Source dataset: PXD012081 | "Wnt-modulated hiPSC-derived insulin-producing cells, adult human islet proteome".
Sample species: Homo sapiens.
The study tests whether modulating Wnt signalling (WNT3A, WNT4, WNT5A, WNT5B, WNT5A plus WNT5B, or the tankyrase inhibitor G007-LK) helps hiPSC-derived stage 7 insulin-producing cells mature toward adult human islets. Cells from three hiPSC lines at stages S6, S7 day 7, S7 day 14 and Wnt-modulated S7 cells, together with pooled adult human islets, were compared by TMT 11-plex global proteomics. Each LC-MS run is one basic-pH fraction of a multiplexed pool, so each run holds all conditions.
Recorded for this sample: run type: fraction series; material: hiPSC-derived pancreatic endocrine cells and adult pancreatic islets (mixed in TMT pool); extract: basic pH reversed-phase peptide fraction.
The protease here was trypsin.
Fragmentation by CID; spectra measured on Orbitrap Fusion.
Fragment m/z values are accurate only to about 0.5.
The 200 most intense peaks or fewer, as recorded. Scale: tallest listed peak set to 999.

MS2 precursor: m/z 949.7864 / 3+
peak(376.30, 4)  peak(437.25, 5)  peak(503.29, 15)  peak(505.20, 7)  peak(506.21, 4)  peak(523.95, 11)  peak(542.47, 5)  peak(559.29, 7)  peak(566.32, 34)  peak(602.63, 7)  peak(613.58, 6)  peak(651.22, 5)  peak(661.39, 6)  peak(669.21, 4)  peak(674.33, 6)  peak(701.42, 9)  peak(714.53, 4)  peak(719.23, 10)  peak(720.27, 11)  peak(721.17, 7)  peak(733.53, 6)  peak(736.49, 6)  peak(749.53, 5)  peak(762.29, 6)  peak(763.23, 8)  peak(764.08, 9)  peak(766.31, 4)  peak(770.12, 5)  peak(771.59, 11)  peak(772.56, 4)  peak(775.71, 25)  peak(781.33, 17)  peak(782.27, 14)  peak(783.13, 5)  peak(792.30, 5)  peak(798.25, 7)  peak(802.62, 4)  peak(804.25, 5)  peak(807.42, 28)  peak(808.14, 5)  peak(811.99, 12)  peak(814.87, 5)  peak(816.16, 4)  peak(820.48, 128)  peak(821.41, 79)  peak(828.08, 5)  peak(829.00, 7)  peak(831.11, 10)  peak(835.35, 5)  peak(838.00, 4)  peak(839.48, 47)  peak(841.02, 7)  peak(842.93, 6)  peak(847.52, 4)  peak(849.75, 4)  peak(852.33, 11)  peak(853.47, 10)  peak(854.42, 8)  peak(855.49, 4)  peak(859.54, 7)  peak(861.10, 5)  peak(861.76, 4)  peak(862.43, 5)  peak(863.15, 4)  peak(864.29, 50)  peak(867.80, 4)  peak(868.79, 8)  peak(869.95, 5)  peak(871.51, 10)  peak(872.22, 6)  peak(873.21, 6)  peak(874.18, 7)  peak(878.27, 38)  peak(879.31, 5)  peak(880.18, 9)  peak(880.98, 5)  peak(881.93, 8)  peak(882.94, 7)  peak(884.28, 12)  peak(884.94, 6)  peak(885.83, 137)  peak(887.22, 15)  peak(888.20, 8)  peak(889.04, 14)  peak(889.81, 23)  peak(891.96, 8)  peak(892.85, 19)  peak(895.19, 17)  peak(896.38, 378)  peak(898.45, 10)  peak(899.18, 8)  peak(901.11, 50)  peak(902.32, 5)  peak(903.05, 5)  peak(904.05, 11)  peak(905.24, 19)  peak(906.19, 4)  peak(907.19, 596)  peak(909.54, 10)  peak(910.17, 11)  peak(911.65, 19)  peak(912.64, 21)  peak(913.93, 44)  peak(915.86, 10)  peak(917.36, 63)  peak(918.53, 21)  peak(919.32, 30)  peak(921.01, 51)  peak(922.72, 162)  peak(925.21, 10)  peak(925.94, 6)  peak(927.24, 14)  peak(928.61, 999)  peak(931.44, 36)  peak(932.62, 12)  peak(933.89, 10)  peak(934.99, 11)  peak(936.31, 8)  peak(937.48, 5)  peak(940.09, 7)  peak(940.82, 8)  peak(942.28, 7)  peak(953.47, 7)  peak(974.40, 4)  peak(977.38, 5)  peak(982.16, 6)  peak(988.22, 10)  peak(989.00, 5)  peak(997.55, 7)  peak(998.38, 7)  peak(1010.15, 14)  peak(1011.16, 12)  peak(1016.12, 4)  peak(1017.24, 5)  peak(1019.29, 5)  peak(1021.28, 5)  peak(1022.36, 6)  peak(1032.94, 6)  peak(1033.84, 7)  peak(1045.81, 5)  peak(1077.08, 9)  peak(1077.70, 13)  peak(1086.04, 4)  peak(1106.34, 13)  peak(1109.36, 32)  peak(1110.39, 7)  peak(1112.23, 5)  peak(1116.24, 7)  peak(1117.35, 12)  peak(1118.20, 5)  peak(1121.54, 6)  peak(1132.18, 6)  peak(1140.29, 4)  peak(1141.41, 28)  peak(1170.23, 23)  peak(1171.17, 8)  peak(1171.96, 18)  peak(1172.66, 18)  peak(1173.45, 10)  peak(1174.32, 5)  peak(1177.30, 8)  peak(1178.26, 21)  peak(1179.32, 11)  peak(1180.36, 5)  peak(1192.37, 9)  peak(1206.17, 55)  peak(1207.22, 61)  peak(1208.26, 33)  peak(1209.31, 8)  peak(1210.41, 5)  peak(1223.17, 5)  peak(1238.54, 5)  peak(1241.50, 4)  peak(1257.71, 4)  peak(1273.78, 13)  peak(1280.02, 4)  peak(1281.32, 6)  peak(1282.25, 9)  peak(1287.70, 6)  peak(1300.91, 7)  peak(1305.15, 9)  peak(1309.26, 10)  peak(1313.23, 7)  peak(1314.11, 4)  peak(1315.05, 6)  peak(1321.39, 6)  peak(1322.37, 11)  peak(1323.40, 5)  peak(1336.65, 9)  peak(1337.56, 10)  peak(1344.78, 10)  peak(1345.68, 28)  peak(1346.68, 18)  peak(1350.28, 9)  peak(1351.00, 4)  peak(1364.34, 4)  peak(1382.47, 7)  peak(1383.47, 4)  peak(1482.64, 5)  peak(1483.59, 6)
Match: (tmt)-AAGLATM(diox)ISTMRPDIDNM(ox)DEYVR
Posterior probability: 80%
Next best: n/a
Observed mass: 2846.337 Da
Peak labels: y(4) at 566.32, y(21)-H2O(3+) or y(21)-NH3(3+) at 820.48, b(14)(2+) at 839.48, y(14)(2+) at 885.83, b(15)(2+) at 896.38, b(19)(2+) at 1141.41, b(20)(2+) at 1206.17